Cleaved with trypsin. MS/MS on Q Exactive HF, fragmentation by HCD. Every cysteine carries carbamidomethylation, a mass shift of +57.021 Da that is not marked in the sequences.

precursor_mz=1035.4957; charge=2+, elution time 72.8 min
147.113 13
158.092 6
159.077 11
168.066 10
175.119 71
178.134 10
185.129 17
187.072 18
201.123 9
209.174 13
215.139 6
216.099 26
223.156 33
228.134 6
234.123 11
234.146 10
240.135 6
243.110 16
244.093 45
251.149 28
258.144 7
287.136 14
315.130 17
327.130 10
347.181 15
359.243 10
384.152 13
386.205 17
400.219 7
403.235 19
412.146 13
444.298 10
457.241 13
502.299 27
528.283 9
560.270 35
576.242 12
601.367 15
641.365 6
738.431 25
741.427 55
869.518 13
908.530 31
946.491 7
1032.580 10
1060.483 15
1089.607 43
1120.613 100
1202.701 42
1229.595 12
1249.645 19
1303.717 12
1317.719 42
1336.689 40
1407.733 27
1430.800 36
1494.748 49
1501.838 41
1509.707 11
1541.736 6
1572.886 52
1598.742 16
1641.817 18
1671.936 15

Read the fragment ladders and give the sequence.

Precursor: m/z 1035.4957; charge: 2+; neutral mass: 2068.977 Da.

y ions in order from the C-terminus, measured from water plus a proton (19.018):
y1 175.119: +156.101 = R
y3 403.235: +228.116 = a gap that fits D + L/I, or E + V (order open)
y4 502.299: +99.064 = V
y5 601.367: +99.068 = V
y6 738.431: +137.064 = H
y8 908.530: +170.099 = a gap that fits A + V, or G + L/I (order open)
y10 1120.613: +212.083 = a gap that fits D + P (order open)
y11 1249.645: +129.032 = E
y12 1336.689: +87.044 = S
y13 1407.733: +71.044 = A
y14 1494.748: +87.015 = S
y15 1641.817: +147.069 = F
Whole peptide (MH+) minus the last y ion: 428.17 = an open gap

b-ion series, N-terminus onward, starting at 1.007 (a proton):
b ion 187.072: +186.065 = a gap that fits W, or A + D, or E + G (order open)
b ion 244.093: +57.021 = G
b ion 315.130: +71.037 = A
b ion 576.242: +261.112 = a gap that fits F + N (order open)

Given the precursor mass, the b ion at 315.130 and the y ion at 1641.817 break bonds that are 114.04 apart: N

The steps fix [186.065 Da]GANFSASE[212.083 Da][170.099 Da]HVV[228.116 Da]R, where a mass stands for residues that they leave open.

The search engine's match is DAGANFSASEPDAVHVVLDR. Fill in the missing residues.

Gap 186.065 -> DA (186.064)
Gap 212.083 -> PD (212.080)
Gap 170.099 -> AV (170.106)
Gap 228.116 -> LD (228.111)
Whole peptide: calculated 2068.981 Da, measured 2068.977.

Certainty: 99%
Fragment matches: 158.092 y1-NH3 | 159.077 a2 | 175.119 y1 | 187.072 b2 | 216.099 a3 | 243.110 int. GAN | 244.093 b3 | 287.136 a4 | 315.130 b4 | 386.205 y3-NH3 | 403.235 y3 | 412.146 b5-NH3 | 502.299 y4 | 576.242 b6 | 601.367 y5 | 738.431 y6 | 908.530 y8 | 1120.613 y10 | 1249.645 y11 | 1336.689 y12 | 1407.733 y13 | 1494.748 y14 | 1641.817 y15